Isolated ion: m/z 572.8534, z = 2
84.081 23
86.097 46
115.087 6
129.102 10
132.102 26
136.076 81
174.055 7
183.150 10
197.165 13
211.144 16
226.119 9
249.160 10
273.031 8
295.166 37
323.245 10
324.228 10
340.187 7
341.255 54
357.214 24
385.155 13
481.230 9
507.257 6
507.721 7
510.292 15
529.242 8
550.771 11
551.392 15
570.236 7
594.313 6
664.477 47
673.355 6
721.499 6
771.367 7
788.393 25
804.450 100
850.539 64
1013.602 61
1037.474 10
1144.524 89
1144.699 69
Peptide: KVIPLIGEYL
Confidence: 0.99
Next best: -
Formula: C56H93N11O14
Error: +1.7 ppm
Explained intensity: 71%
Cleavages seen: 6 of 9
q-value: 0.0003
Order not shown by the fragments: K1-I3, P4-L5
Matched peaks:
84.081 23 Imm-K-17
86.097 46 Imm-L/I
115.087 6 ?
129.102 10 ?
132.102 26 y1
136.076 81 Imm-Y
174.055 7 ?
183.150 10 ?
197.165 13 ?
211.144 16 b2-17
226.119 9 ?
249.160 10 ?
273.031 8 ?
295.166 37 y2
323.245 10 b3-18
324.228 10 b3-17
340.187 7 ?
341.255 54 b3
357.214 24 ?
385.155 13 ?
481.230 9 y4
507.257 6 ?
507.721 7 ?
510.292 15 internal PLIGE
529.242 8 ?
550.771 11 ?
551.392 15 b5
570.236 7 ?
594.313 6 y5
664.477 47 b6
673.355 6 internal PLIGEY
721.499 6 b7
771.367 7 ?
788.393 25 ?
804.450 100 y7
850.539 64 b8
1013.602 61 b9
1037.474 10 ?
1144.524 89 ?
1144.699 69 p

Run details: Sample source (organism): Homo sapiens. The sample: run type: fraction series; strain: SK-N-MC expressing HLA-A*02:01; material: cells; health: Ewing sarcoma; treatment: untreated; extract: HLA class I peptides (bb7.2 immunoprecipitation); fraction: 10. Measurement was carried out with no protease digestion. Source instrument: Orbitrap Fusion.